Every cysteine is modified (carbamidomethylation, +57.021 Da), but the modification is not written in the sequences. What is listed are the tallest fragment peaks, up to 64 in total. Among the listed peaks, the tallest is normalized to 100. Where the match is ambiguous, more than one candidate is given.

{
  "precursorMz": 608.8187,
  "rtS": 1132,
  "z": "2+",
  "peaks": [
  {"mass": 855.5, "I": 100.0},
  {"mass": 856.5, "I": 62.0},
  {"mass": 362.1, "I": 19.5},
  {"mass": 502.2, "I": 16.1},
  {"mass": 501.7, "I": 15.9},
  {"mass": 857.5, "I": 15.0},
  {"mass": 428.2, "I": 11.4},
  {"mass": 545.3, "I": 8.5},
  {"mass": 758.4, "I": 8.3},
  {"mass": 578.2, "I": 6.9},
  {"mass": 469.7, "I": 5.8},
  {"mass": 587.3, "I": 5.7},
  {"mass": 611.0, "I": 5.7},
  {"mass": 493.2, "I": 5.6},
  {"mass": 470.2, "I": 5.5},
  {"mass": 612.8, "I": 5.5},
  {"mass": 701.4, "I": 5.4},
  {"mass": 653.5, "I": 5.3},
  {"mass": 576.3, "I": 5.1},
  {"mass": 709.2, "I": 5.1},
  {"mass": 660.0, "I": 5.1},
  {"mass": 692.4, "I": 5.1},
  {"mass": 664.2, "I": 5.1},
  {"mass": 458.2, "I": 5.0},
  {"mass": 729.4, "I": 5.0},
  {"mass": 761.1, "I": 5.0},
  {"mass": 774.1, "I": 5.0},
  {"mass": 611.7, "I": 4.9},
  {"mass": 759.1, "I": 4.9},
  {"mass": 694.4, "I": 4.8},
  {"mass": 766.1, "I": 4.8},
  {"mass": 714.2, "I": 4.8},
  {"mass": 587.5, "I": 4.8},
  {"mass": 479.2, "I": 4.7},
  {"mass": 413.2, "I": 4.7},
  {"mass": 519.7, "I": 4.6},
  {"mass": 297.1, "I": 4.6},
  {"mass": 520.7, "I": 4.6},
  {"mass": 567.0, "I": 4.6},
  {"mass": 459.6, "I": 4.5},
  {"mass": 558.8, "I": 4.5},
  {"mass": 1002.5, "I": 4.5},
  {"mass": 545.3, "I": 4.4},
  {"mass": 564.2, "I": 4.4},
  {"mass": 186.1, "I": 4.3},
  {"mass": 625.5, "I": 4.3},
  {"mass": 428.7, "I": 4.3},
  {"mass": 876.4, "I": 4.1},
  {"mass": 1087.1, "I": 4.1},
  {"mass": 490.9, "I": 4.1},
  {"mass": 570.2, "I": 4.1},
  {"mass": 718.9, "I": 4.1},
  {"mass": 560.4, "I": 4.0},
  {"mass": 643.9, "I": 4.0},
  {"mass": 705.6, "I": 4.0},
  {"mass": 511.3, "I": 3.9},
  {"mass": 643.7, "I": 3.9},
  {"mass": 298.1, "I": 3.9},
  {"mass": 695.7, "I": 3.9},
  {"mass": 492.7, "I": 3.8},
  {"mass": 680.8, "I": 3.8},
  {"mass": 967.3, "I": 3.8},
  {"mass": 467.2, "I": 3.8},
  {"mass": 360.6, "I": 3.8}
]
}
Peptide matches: {"TLM[Oxidation]PGGVSSPVR": 0.99}
Elemental formula: C51H89N15O17S; Mass error: -4.4 ppm; Explained intensity: 47%; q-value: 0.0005; Protein: glutamate-1-semialdehyde 2,1-aminomutase (A0A1L3A3C6); Protein positions: 143-154; Neutral mass: 1215.623 Da; Stretches of unproven order: T1-L2, G6-V7, S9-R12
Interpreted peaks: 362.1 (b3), 428.2 (y9²⁺), 458.2 (y4), 502.2 (y10²⁺), 545.3 (y5), 701.4 (y7), 758.4 (y8), 855.5 (y9), 856.5 (y9 M+1), 1002.5 (y10)

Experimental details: The biological source of the sample is Euglena gracilis. Sample details: strain: NIES-48; material: cells; treatment: anaerobic (sealed, dark, no shaking, 2 days); medium: nitrogen-free modified Cramer-Myers medium pH 3.5; extract: K-epsilon-GG ubiquitin remnant peptide enrichment; method: timsTOF HT, 60 min gradient, DDA. The protease used was trypsin. Fragment tolerance: 0.5 m/z.